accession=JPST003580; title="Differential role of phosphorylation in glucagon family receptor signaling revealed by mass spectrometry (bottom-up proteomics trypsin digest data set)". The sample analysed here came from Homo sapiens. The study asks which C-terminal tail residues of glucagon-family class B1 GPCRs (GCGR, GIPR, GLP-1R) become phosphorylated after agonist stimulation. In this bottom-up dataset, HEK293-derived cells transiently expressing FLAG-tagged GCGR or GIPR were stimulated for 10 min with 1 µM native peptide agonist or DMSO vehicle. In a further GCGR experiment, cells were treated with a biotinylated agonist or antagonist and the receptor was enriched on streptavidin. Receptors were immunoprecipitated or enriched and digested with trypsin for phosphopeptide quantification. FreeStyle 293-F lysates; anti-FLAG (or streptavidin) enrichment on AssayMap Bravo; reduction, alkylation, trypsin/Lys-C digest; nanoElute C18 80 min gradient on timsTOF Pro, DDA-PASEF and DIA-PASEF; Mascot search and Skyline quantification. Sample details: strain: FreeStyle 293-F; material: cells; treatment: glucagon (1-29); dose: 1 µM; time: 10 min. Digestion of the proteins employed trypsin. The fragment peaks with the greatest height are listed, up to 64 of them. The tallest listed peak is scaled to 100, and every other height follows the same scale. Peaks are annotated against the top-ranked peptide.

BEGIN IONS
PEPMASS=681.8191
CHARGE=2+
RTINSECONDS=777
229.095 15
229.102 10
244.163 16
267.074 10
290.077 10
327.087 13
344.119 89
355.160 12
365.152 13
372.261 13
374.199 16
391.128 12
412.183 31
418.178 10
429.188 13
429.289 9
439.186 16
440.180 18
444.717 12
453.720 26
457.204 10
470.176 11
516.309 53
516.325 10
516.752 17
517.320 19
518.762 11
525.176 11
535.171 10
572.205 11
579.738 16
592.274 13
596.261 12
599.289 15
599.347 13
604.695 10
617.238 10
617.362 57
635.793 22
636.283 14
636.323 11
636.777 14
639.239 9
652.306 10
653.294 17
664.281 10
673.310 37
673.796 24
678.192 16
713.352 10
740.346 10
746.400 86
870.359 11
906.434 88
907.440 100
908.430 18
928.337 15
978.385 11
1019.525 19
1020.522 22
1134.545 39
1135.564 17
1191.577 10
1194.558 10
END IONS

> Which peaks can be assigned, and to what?
229.10: b2 | 244.16: y2 | 327.09: b3-17 | 344.12: b3 | 372.26: y3 | 391.13: int(C[Carbamidomethyl]ET) | 429.29: y4 | 439.19: b4-18 | 440.18: b4-17 | 444.72: y8-18^2+ | 453.72: y8^2+ | 457.20: b4 | 516.31: y5 | 599.35: y6-18 | 617.24: b5 | 617.36: y6 | 673.31: prec-17^2+ | 746.40: y7 | 906.43: y8 | 907.44: y8 isotope | 1019.53: y9 | 1020.52: y9 isotope | 1134.55: y10 | 1191.58: y11

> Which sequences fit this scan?
[Carbamidomethyl]-NGDIC[Carbamidomethyl]ETSGKPK (high, 85%)